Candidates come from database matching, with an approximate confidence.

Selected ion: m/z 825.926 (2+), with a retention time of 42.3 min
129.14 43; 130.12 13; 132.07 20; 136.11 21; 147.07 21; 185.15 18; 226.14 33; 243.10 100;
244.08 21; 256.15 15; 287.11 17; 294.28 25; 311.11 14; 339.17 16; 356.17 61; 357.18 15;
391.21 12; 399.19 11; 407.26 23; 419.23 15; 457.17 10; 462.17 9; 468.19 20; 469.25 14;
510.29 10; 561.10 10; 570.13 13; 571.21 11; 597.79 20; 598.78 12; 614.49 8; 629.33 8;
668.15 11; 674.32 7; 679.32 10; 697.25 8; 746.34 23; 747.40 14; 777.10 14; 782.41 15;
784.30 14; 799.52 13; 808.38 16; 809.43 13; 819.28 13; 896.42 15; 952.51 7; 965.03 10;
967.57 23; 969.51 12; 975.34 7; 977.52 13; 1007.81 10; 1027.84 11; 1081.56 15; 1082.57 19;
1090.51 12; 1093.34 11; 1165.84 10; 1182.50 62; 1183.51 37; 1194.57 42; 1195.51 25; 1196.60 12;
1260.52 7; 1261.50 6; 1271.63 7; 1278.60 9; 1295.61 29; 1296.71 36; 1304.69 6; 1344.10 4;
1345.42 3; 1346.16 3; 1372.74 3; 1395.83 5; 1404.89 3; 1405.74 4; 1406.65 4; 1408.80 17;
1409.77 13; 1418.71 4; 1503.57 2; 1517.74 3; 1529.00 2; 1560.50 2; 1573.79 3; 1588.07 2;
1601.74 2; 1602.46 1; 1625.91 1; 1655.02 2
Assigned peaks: 129.14 (y1-H2O) | 147.07 (y1) | 226.14 (b2-NH3) | 243.10 (b2) | 294.28 (y2) | 339.17 (b3-NH3) | 356.17 (b3) | 357.18 (b3 isotope) | 468.19 (y4) | 469.25 (b4) | 782.41 (y7) | 896.42 (y8) | 967.57 (y9) | 1081.56 (y10) | 1182.50 (y11) | 1278.60 (y12-NH3) | 1295.61 (y12) | 1408.80 (y13) | 1409.77 (y13 isotope)
Peptide candidates: {"NQLITNANNTVSSFK": 0.99}
Modified residues: none; Molecular formula: C70H115N21O25; Matched intensity: 40%; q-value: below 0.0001

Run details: The sample derives from Xenopus laevis. Peptides were produced with trypsin as the protease. The instrument was Orbitrap Fusion, and the fragmentation method was HCD. MS2 resolution: low (0.5 m/z tolerance).